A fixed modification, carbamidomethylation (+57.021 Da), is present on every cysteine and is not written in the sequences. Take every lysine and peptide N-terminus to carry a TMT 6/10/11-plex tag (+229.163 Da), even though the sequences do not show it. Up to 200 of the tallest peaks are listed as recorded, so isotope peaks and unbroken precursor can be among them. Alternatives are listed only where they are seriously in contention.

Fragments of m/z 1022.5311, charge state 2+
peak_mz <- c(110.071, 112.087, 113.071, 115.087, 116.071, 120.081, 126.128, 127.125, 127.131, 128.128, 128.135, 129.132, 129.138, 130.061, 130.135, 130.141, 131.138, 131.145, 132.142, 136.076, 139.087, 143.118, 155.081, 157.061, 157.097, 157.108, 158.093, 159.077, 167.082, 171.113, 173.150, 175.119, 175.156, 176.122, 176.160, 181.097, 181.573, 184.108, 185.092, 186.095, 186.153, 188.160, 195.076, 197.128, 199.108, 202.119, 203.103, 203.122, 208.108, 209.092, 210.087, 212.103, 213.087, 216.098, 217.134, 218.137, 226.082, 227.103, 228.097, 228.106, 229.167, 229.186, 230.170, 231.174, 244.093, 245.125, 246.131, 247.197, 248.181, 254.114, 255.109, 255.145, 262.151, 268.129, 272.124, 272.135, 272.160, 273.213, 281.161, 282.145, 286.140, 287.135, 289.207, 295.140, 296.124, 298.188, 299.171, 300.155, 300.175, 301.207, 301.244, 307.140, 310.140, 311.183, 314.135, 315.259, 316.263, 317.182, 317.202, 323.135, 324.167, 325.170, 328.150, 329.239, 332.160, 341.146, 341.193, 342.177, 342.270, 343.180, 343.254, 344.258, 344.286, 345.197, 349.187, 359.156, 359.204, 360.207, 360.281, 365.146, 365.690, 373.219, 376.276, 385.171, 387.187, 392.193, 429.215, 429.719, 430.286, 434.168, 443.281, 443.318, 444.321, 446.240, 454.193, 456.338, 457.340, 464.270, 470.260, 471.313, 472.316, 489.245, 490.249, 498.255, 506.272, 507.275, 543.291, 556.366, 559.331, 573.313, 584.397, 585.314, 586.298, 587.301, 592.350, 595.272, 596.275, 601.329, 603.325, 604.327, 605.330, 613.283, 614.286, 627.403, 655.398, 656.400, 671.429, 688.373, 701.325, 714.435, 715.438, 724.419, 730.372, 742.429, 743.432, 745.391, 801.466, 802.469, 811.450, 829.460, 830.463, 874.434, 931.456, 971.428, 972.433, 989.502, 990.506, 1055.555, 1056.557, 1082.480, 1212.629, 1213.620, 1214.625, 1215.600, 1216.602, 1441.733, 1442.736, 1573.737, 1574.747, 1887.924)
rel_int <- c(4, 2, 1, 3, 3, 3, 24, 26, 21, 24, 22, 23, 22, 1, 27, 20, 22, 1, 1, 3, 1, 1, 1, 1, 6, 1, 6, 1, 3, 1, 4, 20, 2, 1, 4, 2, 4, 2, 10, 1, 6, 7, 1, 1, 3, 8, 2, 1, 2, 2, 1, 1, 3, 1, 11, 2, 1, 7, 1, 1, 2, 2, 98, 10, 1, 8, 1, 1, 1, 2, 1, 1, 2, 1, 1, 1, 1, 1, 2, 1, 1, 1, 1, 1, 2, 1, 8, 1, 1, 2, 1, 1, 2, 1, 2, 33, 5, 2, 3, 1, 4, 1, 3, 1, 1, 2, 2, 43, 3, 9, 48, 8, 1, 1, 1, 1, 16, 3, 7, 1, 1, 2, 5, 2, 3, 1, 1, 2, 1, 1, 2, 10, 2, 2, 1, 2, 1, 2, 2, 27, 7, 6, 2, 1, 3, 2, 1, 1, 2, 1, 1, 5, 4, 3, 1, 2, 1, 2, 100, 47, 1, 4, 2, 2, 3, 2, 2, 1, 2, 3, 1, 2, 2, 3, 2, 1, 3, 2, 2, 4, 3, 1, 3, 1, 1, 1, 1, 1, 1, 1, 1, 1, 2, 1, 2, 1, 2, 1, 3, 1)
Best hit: LQPSSSPETGLDPFPSR
Reliability: 99%
Competing matches: -
Formula: C87[13C]4H143N22[15N]O30
Monoisotopic mass: 2043.0476 Da
Backbone bonds with an ion: 12 of 16
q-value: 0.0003
Protein match: Ataxin-2-like protein (Atxn2l, Q7TQH0)
Order not shown by the fragments: P3-S4, P7-E8, T9-G10, L11-D12
Fragment matches:
ion	m/z
y_5	603.325
intact tag	230.170
b_1	343.254
y_5 13C	604.327
y_3-NH3	342.177
a_1	315.259
tag reporter	130.135
b_2	471.313
tag reporter	127.125
tag reporter	126.128
tag reporter	128.128
tag reporter	129.132
tag reporter	129.138
tag reporter	131.138
tag reporter	128.135
tag reporter	127.131
y_1	175.119
tag reporter	130.141
y_3	359.204
a_2	443.318
internal PS	185.092
intact tag 13C	231.174
y_3-NH3 13C	343.180
y_2-NH3	245.125
b_1 13C	344.258
internal PE	227.103
b_2 13C	472.316
y_4-NH3	489.245
internal PS-CO	157.097
y_1-NH3	158.093
y_5-H2O	585.314
a_1 13C	316.263
internal PETGLD	613.283
y_5-NH3	586.298
b_6	829.460
b_5	742.429
a_6	801.466
internal TGLD	387.187
y_4	506.272
b_4	655.398
internal PE-CO	199.108
imm F	120.081
internal PET	328.150
b_6 13C	830.463
y_5-NH3 13C	587.301
y_3 13C	360.207
a_5	714.435
internal PS-H2O	167.082
internal DP	213.087
internal PETGLD 13C	614.286
a_2 13C	444.321
internal SPE-H2O	296.124
internal PET-H2O	310.140
y_3-H2O	341.193
internal PETG	385.171
internal PE-H2O	209.092
a_4	627.403
internal PSS-H2O	254.114
b_5 13C	743.432
y_4-NH3 13C	490.249
y_4 13C	507.275
internal SPE	314.135
imm R-NH3	112.087
y_6-NH3	701.325
b_5-H2O	724.419
y_2	262.151
a_6 13C	802.469
b_4 13C	656.400
b_6-H2O	811.450
y_11 13C	1216.602
b_10 13C	1214.625
y_1 13C	176.122
a_5 13C	715.438
y_5 13C2	605.330
internal GLD	286.140
y_9	989.502
internal PS 13C	186.095
internal FPS	332.160
b_8 13C	1056.557
b_10	1213.620
b_8	1055.555
y_2-NH3 13C	246.131
internal PSSS	359.156
y_11	1215.600
y_1-H2O	157.108
internal PETGL	498.255
internal PE 13C	228.106
internal GL	171.113
internal PFPS	429.215
b_12	1441.733
y_9 13C	990.506
internal TG	159.077
internal PSS	272.124
tag reporter	131.145
internal GL-CO	143.118
tag reporter 13C	132.142
y_15	1573.737
internal TGL	272.160

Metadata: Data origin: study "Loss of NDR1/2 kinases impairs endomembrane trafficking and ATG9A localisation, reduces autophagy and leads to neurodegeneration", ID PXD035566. The analysed material came from Mus musculus. Protease for the digest: trypsin. Instrument: Orbitrap Eclipse; fragmentation: HCD.